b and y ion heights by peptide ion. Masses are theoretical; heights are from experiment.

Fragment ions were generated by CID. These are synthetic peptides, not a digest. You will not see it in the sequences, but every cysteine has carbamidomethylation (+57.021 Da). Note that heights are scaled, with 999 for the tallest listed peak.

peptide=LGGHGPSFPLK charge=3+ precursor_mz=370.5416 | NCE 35
MZ 130.602 intensity 20 label y2(2+),
MZ 147.113 intensity 30 label y1,
MZ 171.113 intensity 40 label b2,
MZ 179.128 intensity 20 label y3(2+),
MZ 211.611 intensity 10 label b5(2+),
MZ 252.663 intensity 20 label y4(2+),
MZ 344.705 intensity 50 label y6(2+),
MZ 357.250 intensity 110 label y3,
MZ 365.193 intensity 30 label b4,
MZ 422.215 intensity 20 label b5,
MZ 425.714 intensity 40 label b9(2+),
MZ 441.745 intensity 30 label y8(2+),
MZ 470.256 intensity 150 label y9(2+),
MZ 482.256 intensity 20 label b10(2+),
MZ 498.767 intensity 999 label y10(2+),
MZ 504.318 intensity 20 label y4,
MZ 591.350 intensity 30 label y5,
MZ 688.403 intensity 20 label y6,
MZ 745.424 intensity 30 label y7,
MZ 753.368 intensity 20 label b8

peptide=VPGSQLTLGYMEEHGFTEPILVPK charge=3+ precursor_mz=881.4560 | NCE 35
MZ 343.234 intensity 51 label y3,
MZ 456.318 intensity 26 label y4,
MZ 469.241 intensity 26 label b5,
MZ 522.310 intensity 51 label y9(2+),
MZ 550.821 intensity 26 label y10(2+),
MZ 569.402 intensity 26 label y5,
MZ 582.325 intensity 77 label b6,
MZ 619.351 intensity 205 label y11(2+),
MZ 666.455 intensity 179 label y6,
MZ 683.372 intensity 51 label b7,
MZ 683.872 intensity 77 label y12(2+),
MZ 748.393 intensity 77 label y13(2+),
MZ 771.867 intensity 307 label b14(2+),
MZ 795.497 intensity 154 label y7,
MZ 796.456 intensity 461 label b8,
MZ 800.377 intensity 359 label b15(2+),
MZ 813.913 intensity 205 label y14(2+),
MZ 853.478 intensity 231 label b9,
MZ 873.911 intensity 77 label b16(2+),
MZ 895.445 intensity 51 label y15(2+),
MZ 896.545 intensity 231 label y8,
MZ 923.956 intensity 307 label y16(2+),
MZ 924.435 intensity 410 label b17(2+),
MZ 980.498 intensity 359 label y17(2+),
MZ 988.957 intensity 512 label b18(2+),
MZ 1016.541 intensity 154 label b10,
MZ 1031.022 intensity 666 label y18(2+),
MZ 1037.483 intensity 103 label b19(2+),
MZ 1043.614 intensity 154 label y9,
MZ 1087.564 intensity 512 label y19(2+),
MZ 1094.025 intensity 410 label b20(2+),
MZ 1100.635 intensity 512 label y10,
MZ 1147.582 intensity 77 label b11,
MZ 1150.567 intensity 999 label b21(2+),
MZ 1151.593 intensity 564 label y20(2+),
MZ 1195.109 intensity 128 label y21(2+),
MZ 1200.101 intensity 897 label b22(2+),
MZ 1223.620 intensity 538 label y22(2+),
MZ 1237.694 intensity 103 label y11,
MZ 1248.628 intensity 26 label b23(2+),
MZ 1272.146 intensity 103 label y23(2+),
MZ 1276.624 intensity 103 label b12,
MZ 1405.667 intensity 103 label b13

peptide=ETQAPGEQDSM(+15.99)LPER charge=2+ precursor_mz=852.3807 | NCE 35
MZ 304.162 intensity 46 label y2,
MZ 359.156 intensity 93 label b3,
MZ 401.214 intensity 325 label y3,
MZ 430.193 intensity 116 label b4,
MZ 432.200 intensity 46 label y7(2+),
MZ 496.229 intensity 46 label y8(2+),
MZ 514.298 intensity 139 label y4,
MZ 527.246 intensity 139 label b5,
MZ 560.751 intensity 139 label y9(2+),
MZ 584.267 intensity 46 label b6,
MZ 589.261 intensity 70 label y10(2+),
MZ 637.788 intensity 976 label y11(2+),
MZ 661.334 intensity 93 label y5,
MZ 673.306 intensity 302 label y12(2+),
MZ 713.310 intensity 116 label b7,
MZ 737.336 intensity 302 label y13(2+),
MZ 748.366 intensity 93 label y6,
MZ 787.859 intensity 372 label y14(2+),
MZ 841.369 intensity 70 label b8,
MZ 863.393 intensity 116 label y7,
MZ 956.396 intensity 46 label b9,
MZ 991.451 intensity 186 label y8,
MZ 1120.494 intensity 46 label y9,
MZ 1177.515 intensity 70 label y10,
MZ 1190.463 intensity 23 label b11,
MZ 1274.568 intensity 999 label y11,
MZ 1303.547 intensity 163 label b12,
MZ 1345.605 intensity 163 label y12,
MZ 1400.600 intensity 46 label b13,
MZ 1529.642 intensity 93 label b14,
MZ 1574.712 intensity 46 label y14

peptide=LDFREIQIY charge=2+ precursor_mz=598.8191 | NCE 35
MZ 182.081 intensity 80 label y1,
MZ 229.118 intensity 20 label b2,
MZ 295.165 intensity 260 label y2,
MZ 423.224 intensity 100 label y3,
MZ 451.740 intensity 480 label b7(2+),
MZ 484.764 intensity 40 label y7(2+),
MZ 508.282 intensity 889 label b8(2+),
MZ 532.288 intensity 50 label b4,
MZ 536.308 intensity 20 label y4,
MZ 542.277 intensity 10 label y8(2+),
MZ 661.330 intensity 30 label b5,
MZ 665.350 intensity 10 label y5,
MZ 774.414 intensity 320 label b6,
MZ 821.452 intensity 20 label y6,
MZ 902.473 intensity 999 label b7,
MZ 968.520 intensity 30 label y7,
MZ 1015.557 intensity 360 label b8

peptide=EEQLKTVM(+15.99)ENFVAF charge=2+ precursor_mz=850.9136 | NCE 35
MZ 336.192 intensity 20 label y3,
MZ 387.151 intensity 30 label b3,
MZ 414.727 intensity 20 label b7(2+),
MZ 483.260 intensity 50 label y4,
MZ 500.235 intensity 60 label b4,
MZ 552.766 intensity 10 label b9(2+),
MZ 597.303 intensity 50 label y5,
MZ 601.300 intensity 20 label y10(2+),
MZ 609.787 intensity 60 label b10(2+),
MZ 628.330 intensity 120 label b5,
MZ 657.842 intensity 30 label y11(2+),
MZ 683.321 intensity 480 label b11(2+),
MZ 721.871 intensity 50 label y12(2+),
MZ 726.346 intensity 50 label y6,
MZ 729.378 intensity 50 label b6,
MZ 732.856 intensity 779 label b12(2+),
MZ 768.374 intensity 999 label b13(2+),
MZ 786.392 intensity 110 label y13(2+),
MZ 828.446 intensity 250 label b7,
MZ 873.381 intensity 50 label y7,
MZ 972.450 intensity 20 label y8,
MZ 975.482 intensity 110 label b8,
MZ 1073.497 intensity 60 label y9,
MZ 1104.524 intensity 100 label b9,
MZ 1201.592 intensity 60 label y10,
MZ 1218.567 intensity 90 label b10,
MZ 1314.676 intensity 120 label y11,
MZ 1365.635 intensity 120 label b11,
MZ 1464.704 intensity 70 label b12

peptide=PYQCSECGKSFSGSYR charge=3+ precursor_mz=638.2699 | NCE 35
MZ 261.123 intensity 145 label b2,
MZ 338.182 intensity 14 label y2,
MZ 358.672 intensity 43 label y6(2+),
MZ 389.182 intensity 159 label b3,
MZ 402.188 intensity 14 label y7(2+),
MZ 466.235 intensity 43 label y8(2+),
MZ 482.236 intensity 116 label y4,
MZ 494.746 intensity 72 label y9(2+),
MZ 549.213 intensity 159 label b4,
MZ 555.721 intensity 58 label b9(2+),
MZ 569.268 intensity 319 label y5,
MZ 574.761 intensity 304 label y10(2+),
MZ 599.237 intensity 72 label b10(2+),
MZ 672.771 intensity 87 label b11(2+),
MZ 682.799 intensity 174 label y12(2+),
MZ 716.336 intensity 203 label y6,
MZ 744.798 intensity 87 label b13(2+),
MZ 762.814 intensity 594 label y13(2+),
MZ 765.287 intensity 58 label b6,
MZ 803.368 intensity 376 label y7,
MZ 826.843 intensity 999 label y14(2+),
MZ 869.845 intensity 43 label b15(2+),
MZ 908.375 intensity 709 label y15(2+),
MZ 925.318 intensity 43 label b7,
MZ 931.463 intensity 14 label y8,
MZ 982.339 intensity 43 label b8,
MZ 988.485 intensity 58 label y9,
MZ 1110.434 intensity 72 label b9

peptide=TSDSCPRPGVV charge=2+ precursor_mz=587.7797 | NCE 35
MZ 189.087 intensity 30 label b2,
MZ 304.114 intensity 40 label b3,
MZ 371.229 intensity 230 label y4,
MZ 391.146 intensity 60 label b4,
MZ 392.710 intensity 20 label y7(2+),
MZ 493.740 intensity 60 label y9(2+),
MZ 527.330 intensity 40 label y5,
MZ 529.240 intensity 569 label b10(2+),
MZ 537.256 intensity 50 label y10(2+),
MZ 551.177 intensity 250 label b5,
MZ 624.383 intensity 999 label y6,
MZ 784.413 intensity 190 label y7,
MZ 804.331 intensity 350 label b7,
MZ 871.445 intensity 180 label y8,
MZ 986.472 intensity 210 label y9,
MZ 1057.473 intensity 20 label b10

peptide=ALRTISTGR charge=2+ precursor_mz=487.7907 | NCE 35
MZ 175.119 intensity 180 label y1,
MZ 185.128 intensity 80 label b2,
MZ 210.614 intensity 10 label y4(2+),
MZ 232.140 intensity 60 label y2,
MZ 278.184 intensity 10 label b5(2+),
MZ 317.680 intensity 10 label y6(2+),
MZ 333.188 intensity 90 label y3,
MZ 341.230 intensity 260 label b3,
MZ 372.224 intensity 20 label b7(2+),
MZ 395.730 intensity 160 label y7(2+),
MZ 400.735 intensity 40 label b8(2+),
MZ 420.220 intensity 430 label y4,
MZ 442.277 intensity 140 label b4,
MZ 452.272 intensity 100 label y8(2+),
MZ 533.304 intensity 400 label y5,
MZ 555.361 intensity 270 label b5,
MZ 634.352 intensity 999 label y6,
MZ 642.393 intensity 200 label b6,
MZ 743.441 intensity 180 label b7,
MZ 800.462 intensity 410 label b8

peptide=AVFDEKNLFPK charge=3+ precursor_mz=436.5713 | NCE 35
MZ 171.113 intensity 70 label b2,
MZ 495.766 intensity 30 label y8(2+),
MZ 569.301 intensity 999 label y9(2+),
MZ 618.361 intensity 20 label y5

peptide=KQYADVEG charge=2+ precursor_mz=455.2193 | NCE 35
MZ 205.082 intensity 70 label y2,
MZ 257.161 intensity 10 label b2,
MZ 304.150 intensity 30 label y3,
MZ 353.182 intensity 90 label b6(2+),
MZ 417.703 intensity 999 label b7(2+),
MZ 419.177 intensity 40 label y4,
MZ 420.224 intensity 30 label b3,
MZ 490.214 intensity 20 label y5,
MZ 491.261 intensity 50 label b4,
MZ 606.288 intensity 90 label b5,
MZ 653.278 intensity 20 label y6,
MZ 705.357 intensity 270 label b6,
MZ 834.399 intensity 20 label b7

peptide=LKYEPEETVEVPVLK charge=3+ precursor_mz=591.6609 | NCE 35
MZ 228.663 intensity 30 label y4(2+),
MZ 242.186 intensity 50 label b2,
MZ 342.718 intensity 10 label y6(2+),
MZ 380.697 intensity 20 label b6(2+),
MZ 392.252 intensity 90 label y7(2+),
MZ 405.250 intensity 10 label b3,
MZ 442.776 intensity 70 label y8(2+),
MZ 445.219 intensity 50 label b7(2+),
MZ 456.318 intensity 180 label y4,
MZ 495.743 intensity 190 label b8(2+),
MZ 507.298 intensity 30 label y9(2+),
MZ 534.292 intensity 130 label b4,
MZ 545.277 intensity 270 label b9(2+),
MZ 555.386 intensity 200 label y5,
MZ 609.798 intensity 70 label b10(2+),
MZ 620.345 intensity 190 label y11(2+),
MZ 659.332 intensity 60 label b11(2+),
MZ 684.429 intensity 999 label y6,
MZ 757.393 intensity 110 label b13(2+),
MZ 760.388 intensity 50 label b6,
MZ 766.398 intensity 50 label y13(2+),
MZ 783.497 intensity 120 label y7,
MZ 813.935 intensity 80 label b14(2+),
MZ 830.446 intensity 20 label y14(2+),
MZ 884.545 intensity 70 label y8,
MZ 889.430 intensity 80 label b7,
MZ 990.478 intensity 90 label b8,
MZ 1089.546 intensity 20 label b9